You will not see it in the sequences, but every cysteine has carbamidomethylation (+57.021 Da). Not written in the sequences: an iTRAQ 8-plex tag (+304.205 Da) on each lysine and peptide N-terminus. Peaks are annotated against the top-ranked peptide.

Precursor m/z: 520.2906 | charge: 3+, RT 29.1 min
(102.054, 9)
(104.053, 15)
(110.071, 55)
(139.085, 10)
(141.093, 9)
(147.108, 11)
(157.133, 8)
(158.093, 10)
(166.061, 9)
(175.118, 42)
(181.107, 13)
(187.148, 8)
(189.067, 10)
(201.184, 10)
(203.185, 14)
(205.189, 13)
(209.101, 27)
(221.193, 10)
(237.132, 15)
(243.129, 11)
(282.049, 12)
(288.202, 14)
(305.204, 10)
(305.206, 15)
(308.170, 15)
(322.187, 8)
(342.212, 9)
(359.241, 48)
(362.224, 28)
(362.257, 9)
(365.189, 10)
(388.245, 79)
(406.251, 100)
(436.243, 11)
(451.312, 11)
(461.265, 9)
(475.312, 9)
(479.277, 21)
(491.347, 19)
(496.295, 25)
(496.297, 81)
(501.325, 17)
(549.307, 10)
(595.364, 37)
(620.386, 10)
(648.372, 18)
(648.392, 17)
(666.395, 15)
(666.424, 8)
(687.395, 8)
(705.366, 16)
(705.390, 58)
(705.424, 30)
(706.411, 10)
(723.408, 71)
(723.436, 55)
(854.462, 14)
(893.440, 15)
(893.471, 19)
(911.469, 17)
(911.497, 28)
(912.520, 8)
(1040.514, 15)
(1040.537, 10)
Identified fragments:
* 102.054 = immonium E
* 104.053 = immonium M
* 110.071 = immonium H
* 158.093 = y1-NH3
* 175.118 = y1
* 181.107 = internal-HA-CO
* 209.101 = internal-HA
* 288.202 = y2
* 308.170 = internal-AVH
* 322.187 = internal-HAL
* 342.212 = y3-NH3
* 359.241 = y3
* 479.277 = y4-NH3
* 491.347 = a2
* 496.297 = y4
* 501.325 = b2-H2O
* 595.364 = y5
* 620.386 = a3
* 648.392 = b3
* 666.395 = y6
* 687.395 = b4-H2O
* 706.411 = y7-NH3
* 723.436 = y7
* 854.462 = y8
* 893.471 = b6
* 911.497 = y9
* 1040.537 = y10
Proposed sequence: TLEGMGAVHALR
How sure: almost certain, 99%
Close rivals: none
Modifications: only the fixed ones; Elemental formula: C60[13C]7H115N20[15N]O19S; Calculated mass: 1557.8604 Da; Intensity explained: 46%; Observed mass: 1557.850 Da; Residues whose order the peaks leave open: T1-L2

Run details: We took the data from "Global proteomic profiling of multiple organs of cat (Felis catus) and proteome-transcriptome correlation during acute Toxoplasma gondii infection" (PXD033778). The biological material was derived from Felis catus. The enzyme used for digestion was trypsin. Analysis was carried out on TripleTOF 5600.